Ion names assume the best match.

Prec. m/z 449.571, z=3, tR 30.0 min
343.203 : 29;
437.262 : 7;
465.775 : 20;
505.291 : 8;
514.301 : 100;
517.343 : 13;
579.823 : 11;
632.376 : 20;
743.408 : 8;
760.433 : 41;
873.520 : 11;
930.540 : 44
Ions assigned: [(343.203, "y9 3+"), (437.262, "y7 2+"), (465.775, "y8 2+"), (505.291, "y9-H2O 2+"), (514.301, "y9 2+"), (517.343, "y4"), (579.823, "y10 2+"), (632.376, "y5"), (743.408, "y6-NH3"), (760.433, "y6"), (873.520, "y7"), (930.540, "y8")]
Possible sequences:
1. GMMPGIQDTLKR [high, 99%]
Theoretical neutral mass: 1345.6846 Da | Matched intensity: 100% | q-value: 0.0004 | Order not shown by the fragments: G1-M2, T9-R12

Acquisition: Sample organism: Arabidopsis thaliana. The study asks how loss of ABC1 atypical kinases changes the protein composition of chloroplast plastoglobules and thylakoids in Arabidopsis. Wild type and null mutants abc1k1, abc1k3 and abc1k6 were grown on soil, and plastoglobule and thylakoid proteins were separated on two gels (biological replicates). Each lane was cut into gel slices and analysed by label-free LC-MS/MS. Recorded for this sample: strain: Col-0; time: 2.5 weeks growth; medium: soil, 16 hour photoperiod. The enzyme used for digestion was trypsin. What were the spectra measured on? Q Exactive.